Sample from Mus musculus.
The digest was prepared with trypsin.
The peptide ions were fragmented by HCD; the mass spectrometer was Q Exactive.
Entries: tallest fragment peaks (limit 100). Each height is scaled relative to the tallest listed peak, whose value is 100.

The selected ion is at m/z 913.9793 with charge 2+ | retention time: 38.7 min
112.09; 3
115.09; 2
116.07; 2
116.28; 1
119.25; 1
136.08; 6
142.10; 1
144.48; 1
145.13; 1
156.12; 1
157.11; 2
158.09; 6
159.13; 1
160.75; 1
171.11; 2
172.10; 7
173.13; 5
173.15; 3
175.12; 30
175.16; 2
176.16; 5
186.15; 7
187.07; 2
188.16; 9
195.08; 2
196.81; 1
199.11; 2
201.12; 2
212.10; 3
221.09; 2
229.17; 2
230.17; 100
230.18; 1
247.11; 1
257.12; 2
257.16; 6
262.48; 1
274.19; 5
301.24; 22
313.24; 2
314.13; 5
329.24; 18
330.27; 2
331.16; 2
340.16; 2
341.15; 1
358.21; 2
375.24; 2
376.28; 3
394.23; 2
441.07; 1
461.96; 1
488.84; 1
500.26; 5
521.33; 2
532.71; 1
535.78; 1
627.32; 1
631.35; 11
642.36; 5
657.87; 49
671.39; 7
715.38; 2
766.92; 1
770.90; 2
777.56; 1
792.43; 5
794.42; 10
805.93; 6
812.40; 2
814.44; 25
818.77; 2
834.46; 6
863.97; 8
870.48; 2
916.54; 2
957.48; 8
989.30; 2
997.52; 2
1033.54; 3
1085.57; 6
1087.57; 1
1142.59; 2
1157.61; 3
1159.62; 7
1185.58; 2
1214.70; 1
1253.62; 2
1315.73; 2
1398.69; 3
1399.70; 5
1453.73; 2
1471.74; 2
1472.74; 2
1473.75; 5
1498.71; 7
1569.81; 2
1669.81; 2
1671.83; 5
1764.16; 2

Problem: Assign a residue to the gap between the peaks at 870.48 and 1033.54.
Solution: The gap comes to 163.06. The residue that fits is tyrosine (Y), residue mass 163.06.

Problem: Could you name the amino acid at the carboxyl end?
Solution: Arginine, symbol R.

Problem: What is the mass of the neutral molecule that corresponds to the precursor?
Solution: With 1.00728 as the proton mass, (m/z − 1.00728) × 2 = 1825.944 Da.

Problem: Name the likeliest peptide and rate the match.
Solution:
- (tmt)-VPTDK(succ)YYGAQTVR (prob. 0.90)

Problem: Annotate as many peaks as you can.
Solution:
y1: 175.12
y2: 274.19
y3: 375.24
y6: 631.35
y7: 794.42
y8: 957.48
y9: 1185.58
y12: 1498.71
b1: 329.24
b4: 642.36
b5: 870.48
b6: 1033.54
b8: 1253.62
b8(2+): 627.32
y1-H2O: 157.11
y1-NH3: 158.09
y2-NH3: 257.16
y3-NH3: 358.21
a1: 301.24
int. GAQ: 257.12
int. PTD: 314.13
imm. R-NH3: 112.09
imm. Y: 136.08
intact tag: 230.17